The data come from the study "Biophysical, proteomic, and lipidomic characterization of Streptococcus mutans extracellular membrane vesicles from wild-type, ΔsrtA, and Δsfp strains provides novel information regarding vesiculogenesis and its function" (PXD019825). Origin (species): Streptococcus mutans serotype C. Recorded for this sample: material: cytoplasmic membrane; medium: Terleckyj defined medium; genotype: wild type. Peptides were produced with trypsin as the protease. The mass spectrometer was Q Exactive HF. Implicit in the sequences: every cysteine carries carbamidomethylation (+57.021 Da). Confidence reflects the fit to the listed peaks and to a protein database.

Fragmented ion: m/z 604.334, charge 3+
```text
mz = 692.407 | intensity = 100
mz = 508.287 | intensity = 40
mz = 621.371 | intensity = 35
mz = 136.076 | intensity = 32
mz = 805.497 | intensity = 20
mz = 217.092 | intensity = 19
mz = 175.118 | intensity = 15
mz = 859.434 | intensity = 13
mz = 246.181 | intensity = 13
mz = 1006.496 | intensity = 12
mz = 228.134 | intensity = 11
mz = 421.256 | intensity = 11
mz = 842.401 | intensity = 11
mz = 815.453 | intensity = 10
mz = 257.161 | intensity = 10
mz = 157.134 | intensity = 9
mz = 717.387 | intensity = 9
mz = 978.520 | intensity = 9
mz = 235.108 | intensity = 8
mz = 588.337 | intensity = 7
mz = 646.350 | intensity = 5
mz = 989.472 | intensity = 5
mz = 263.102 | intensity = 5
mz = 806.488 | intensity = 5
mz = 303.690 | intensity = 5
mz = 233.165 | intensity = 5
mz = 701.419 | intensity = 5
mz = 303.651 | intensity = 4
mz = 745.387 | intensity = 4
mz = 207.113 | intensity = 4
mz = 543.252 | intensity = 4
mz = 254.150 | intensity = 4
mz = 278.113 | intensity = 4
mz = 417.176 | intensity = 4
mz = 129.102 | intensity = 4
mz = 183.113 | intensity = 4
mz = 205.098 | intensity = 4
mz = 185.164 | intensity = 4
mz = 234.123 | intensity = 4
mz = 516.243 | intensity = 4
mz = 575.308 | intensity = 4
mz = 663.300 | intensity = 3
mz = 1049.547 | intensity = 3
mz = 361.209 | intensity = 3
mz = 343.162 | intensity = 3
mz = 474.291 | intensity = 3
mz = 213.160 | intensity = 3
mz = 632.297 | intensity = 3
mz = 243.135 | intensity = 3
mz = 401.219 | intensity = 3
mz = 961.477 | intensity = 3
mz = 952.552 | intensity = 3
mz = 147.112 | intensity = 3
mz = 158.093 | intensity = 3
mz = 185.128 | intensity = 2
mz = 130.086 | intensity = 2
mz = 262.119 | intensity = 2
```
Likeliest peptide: FGLEQGLNFIAISFVR (0.99)
Molecular formula: C86H131N21O22 | Explained intensity: 64% | Bonds covered: 10 of 15 | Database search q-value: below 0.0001 | Organism: Streptococcus mutans | Precursor neutral mass: 1809.980 Da | Order not fixed by the main ion series: F1-G2, L3-G6, F14-V15
Fragment annotation:
mz,ion
175.118,y1
421.256,y3
508.287,y4
621.371,y5
692.407,y6
805.497,y7
952.552,y8
205.098,b2
632.297,b6
745.387,b7
859.434,b8
1006.496,b9
158.093,y1-NH3
257.161,y2-NH3
842.401,b8-NH3
989.472,b9-NH3
717.387,a7
157.134,int IA-CO
185.128,int IA
207.113,int SF-CO
228.134,int LN
234.123,int NF-CO
235.108,int SF
243.135,int LE
262.119,int NF